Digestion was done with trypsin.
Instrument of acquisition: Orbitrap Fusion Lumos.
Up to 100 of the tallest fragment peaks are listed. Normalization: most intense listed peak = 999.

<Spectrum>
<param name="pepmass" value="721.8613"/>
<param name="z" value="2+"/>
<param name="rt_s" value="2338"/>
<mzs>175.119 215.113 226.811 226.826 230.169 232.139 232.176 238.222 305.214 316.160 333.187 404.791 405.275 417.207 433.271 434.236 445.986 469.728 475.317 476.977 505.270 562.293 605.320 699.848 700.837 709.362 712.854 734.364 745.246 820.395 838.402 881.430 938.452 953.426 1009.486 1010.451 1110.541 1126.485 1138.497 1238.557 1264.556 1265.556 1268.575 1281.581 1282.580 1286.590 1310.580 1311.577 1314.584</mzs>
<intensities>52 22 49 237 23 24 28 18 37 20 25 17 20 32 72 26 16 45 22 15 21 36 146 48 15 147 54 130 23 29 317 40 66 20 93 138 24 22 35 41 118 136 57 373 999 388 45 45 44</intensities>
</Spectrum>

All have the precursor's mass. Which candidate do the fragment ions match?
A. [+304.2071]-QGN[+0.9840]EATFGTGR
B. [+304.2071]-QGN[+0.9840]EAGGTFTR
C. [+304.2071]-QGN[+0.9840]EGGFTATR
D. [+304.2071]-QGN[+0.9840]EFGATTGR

Option D, [+304.2071]-QGN[+0.9840]EFGATTGR. b and y ions matched in the spectrum: 11 for A, 8 for B, 8 for C and 17 for D.

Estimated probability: 0.99
Fragment matches: 175.119 is y1 | 215.113 is y2-NH3 | 232.139 is y2 | 305.214 is intact tag | 316.160 is y3-NH3 | 333.187 is y3 | 405.275 is a1 | 417.207 is y4-NH3 | 433.271 is b1 | 434.236 is y4 | 505.270 is y5 | 562.293 is y6 | 605.320 is b3 | 709.362 is y7 | 712.854 is precursor-H2O^2+ | 734.364 is b4 | 820.395 is y8-H2O | 838.402 is y8 | 881.430 is b5 | 938.452 is b6 | 953.426 is y9 | 1009.486 is b7 | 1010.451 is y10 | 1110.541 is b8